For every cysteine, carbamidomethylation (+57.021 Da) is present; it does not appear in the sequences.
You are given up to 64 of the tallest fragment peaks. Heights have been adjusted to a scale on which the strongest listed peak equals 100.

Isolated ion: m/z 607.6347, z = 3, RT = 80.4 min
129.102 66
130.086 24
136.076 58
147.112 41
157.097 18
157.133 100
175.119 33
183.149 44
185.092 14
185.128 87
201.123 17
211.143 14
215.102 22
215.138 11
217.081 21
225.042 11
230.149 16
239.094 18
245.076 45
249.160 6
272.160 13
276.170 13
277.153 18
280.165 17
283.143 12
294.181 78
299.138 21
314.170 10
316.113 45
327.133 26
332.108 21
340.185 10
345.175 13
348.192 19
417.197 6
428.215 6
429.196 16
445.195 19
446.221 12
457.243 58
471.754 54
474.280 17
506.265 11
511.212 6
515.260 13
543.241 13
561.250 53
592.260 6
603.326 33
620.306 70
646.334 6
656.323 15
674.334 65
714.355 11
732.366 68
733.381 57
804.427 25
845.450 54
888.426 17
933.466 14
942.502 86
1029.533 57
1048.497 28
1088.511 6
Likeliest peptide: TKDTDIVDEAIYYFK (99%)
Mods: none; Calculated mass: 1819.8880 Da; From protein: Actin-related protein 2/3 complex subunit 3 (ARPC3, O15145); Neutral mass: 1819.882 Da
Peak labels: 294.18 y2, 620.31 y4, 129.10 y1-18, 674.33 b6, 136.08 Imm-Y, 457.24 y3, 561.25 b5, 316.11 internal DEA, 147.11 y1, 1048.50 y8, 804.43 y6, 130.09 y1-17, 215.10 b4-17(2+), 332.11 internal DTD, 348.19 internal AIY, 277.15 y2-17, 888.43 b8, 429.20 b4-17, 230.15 b2, 656.32 b6-18, 933.47 y7, 543.24 b5-18, 276.17 y2-18, 345.18 b3, 446.22 b4, 314.17 internal EAI, 428.22 b4-18, 646.33 a6, 1088.51 b10

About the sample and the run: Sample from Homo sapiens. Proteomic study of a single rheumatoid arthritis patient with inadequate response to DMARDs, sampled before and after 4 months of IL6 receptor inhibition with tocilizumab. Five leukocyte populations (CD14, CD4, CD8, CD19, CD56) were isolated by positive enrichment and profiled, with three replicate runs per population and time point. Recorded for this sample: clinical group: rheumatoid arthritis; material: CD8+ T cells; treatment: tocilizumab; time: 4 months; method: LC-MS/MS Q Exactive. Note that fragmentation was by HCD.